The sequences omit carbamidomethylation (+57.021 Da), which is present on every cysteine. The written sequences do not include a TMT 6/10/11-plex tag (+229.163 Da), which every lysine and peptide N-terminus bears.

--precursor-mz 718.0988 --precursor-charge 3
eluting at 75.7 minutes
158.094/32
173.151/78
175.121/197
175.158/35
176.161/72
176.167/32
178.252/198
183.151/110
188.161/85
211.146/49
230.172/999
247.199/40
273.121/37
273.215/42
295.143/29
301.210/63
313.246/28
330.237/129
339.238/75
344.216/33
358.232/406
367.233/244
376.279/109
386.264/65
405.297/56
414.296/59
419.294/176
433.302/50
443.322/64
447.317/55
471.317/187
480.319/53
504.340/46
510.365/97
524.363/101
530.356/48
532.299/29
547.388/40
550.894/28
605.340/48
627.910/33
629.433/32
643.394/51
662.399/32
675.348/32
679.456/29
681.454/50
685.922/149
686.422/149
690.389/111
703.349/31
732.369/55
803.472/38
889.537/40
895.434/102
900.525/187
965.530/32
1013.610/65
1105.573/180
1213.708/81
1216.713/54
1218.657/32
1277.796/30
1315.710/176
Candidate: HIKPLPIYGGQSIDR
Confidence: secure, 99%
Mods: only the fixed ones; Calculated monoisotopic mass: 2151.2570 Da; Error: +8.2 ppm; Share of listed intensity explained: 41%; Bonds covered: 9 of 14; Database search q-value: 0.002; Protein match: ATP-dependent RNA helicase CshA (Dhaf_3118, B8G080); Residues: 103-117; Neutral mass: 2151.275 Da; Stretches of unproven order: P6-I7, G10-D14
Annotation:
y1-NH3	158.094
y1	175.121
cleaved tag	230.172
y2-NH3	273.121
a1	339.238
b1	367.233
b3++	419.294
b2	480.319
b5++	524.363
b7++	629.433
y6	675.348
y7	732.369
y8	895.434
y10	1105.573
y11	1218.657
y12	1315.710

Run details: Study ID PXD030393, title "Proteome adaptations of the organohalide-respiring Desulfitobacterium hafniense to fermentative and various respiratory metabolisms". The sample was taken from Desulfitobacterium hafniense DCB-2. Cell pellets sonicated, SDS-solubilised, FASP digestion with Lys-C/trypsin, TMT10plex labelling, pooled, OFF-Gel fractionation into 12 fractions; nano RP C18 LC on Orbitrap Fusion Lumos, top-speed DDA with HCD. Sample details: strain: DCB-2; material: cells; extract: OFF-Gel peptide fraction; fraction: 12. Cleavage enzyme: trypsin. Acquisition details: instrument Orbitrap Fusion Lumos, fragmentation HCD.